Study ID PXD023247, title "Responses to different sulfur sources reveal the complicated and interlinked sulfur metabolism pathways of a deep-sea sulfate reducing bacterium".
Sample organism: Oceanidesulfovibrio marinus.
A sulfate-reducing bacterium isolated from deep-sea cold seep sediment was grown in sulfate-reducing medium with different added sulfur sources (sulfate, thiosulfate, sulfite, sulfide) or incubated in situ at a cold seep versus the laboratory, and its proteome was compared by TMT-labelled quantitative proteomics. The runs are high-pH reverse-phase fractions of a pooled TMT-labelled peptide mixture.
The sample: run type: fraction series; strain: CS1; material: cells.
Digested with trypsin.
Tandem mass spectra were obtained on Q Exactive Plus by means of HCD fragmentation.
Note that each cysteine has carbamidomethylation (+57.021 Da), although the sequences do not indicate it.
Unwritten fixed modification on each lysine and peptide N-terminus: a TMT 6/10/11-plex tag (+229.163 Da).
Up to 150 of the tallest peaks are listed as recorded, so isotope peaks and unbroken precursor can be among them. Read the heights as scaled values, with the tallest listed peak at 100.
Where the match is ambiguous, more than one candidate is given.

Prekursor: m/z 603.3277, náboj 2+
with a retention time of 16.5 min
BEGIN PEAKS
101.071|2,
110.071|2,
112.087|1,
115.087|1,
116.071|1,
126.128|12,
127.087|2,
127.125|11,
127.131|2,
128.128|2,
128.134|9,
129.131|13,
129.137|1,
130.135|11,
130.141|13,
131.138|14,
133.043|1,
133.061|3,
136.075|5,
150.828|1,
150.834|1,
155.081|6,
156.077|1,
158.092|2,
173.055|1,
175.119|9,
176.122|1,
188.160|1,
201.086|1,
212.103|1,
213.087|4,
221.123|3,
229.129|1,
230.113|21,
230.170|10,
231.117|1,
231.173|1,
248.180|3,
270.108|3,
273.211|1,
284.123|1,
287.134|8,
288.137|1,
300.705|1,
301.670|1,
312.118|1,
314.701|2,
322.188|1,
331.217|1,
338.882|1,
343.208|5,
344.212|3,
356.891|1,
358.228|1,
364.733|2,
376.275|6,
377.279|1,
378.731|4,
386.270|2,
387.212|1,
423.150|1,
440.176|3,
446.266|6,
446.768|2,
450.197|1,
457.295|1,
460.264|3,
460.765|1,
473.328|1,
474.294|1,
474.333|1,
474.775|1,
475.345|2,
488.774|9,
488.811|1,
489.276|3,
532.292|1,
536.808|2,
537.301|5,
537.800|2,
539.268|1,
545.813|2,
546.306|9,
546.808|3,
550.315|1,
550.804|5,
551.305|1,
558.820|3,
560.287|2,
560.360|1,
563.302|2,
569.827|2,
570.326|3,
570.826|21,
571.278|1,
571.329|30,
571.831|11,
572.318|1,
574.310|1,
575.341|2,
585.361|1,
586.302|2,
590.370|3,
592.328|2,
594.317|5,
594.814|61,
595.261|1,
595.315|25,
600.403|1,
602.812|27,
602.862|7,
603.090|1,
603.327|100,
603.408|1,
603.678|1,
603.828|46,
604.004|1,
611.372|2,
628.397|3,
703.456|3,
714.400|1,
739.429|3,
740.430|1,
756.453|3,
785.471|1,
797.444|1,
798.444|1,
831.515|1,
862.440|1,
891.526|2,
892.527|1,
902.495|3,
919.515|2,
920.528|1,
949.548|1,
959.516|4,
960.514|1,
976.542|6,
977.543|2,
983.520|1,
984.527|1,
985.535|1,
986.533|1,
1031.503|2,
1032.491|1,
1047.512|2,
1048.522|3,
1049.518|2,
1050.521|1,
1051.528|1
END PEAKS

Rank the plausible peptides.
RLEQYGPN, probability 99%

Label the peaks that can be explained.
precursor^2 at 603.327 | precursor-NH3^2 at 594.814 | precursor^2+i at 603.828 | precursor-NH3^2+i at 595.315 | y(2) at 230.113 | reporter ion at 131.138 | reporter ion at 130.141 | reporter ion at 129.131 | reporter ion at 126.128 | reporter ion at 130.135 | reporter ion at 127.125 | whole tag at 230.170 | reporter ion at 128.134 | b(6)^2 at 488.774 | y(3) at 287.134 | b(6) at 976.542 | internal GP at 155.081 | precursor-H2O^2 at 594.317 | immonium Y at 136.075 | b(7)^2 at 537.301 | y(2)-NH3 at 213.087 | b(6)-NH3 at 959.516 | b(4)^2 at 378.731 | b(4)-NH3 at 739.429 | b(5)^2 at 460.264 | y(1) at 133.061 | b(6)^2+i at 489.276 | y(3)-NH3 at 270.108 | b(3) at 628.397 | b(4) at 756.453 | b(5)-NH3 at 902.495 | b(1) at 386.270 | internal GP-CO at 127.087 | b(5) at 919.515 | a(5) at 891.526 | b(6)+i at 977.543 | b(3)-NH3 at 611.372 | reporter ion at 127.131 | reporter ion at 128.128 | b(7)^2+i at 537.800 | immonium Q at 101.071 | whole tag+i at 231.173 | b(5)^2+i at 460.765 | y(3)+i at 288.137 | immonium R-NH3 at 112.087 | a(5)+i at 892.527 | b(6)-NH3+i at 960.514 | y(2)-H2O at 212.103 | y(4) at 450.197 | y(2)+i at 231.117 | a(3) at 600.403 | reporter ion at 129.137 | b(4)-NH3+i at 740.430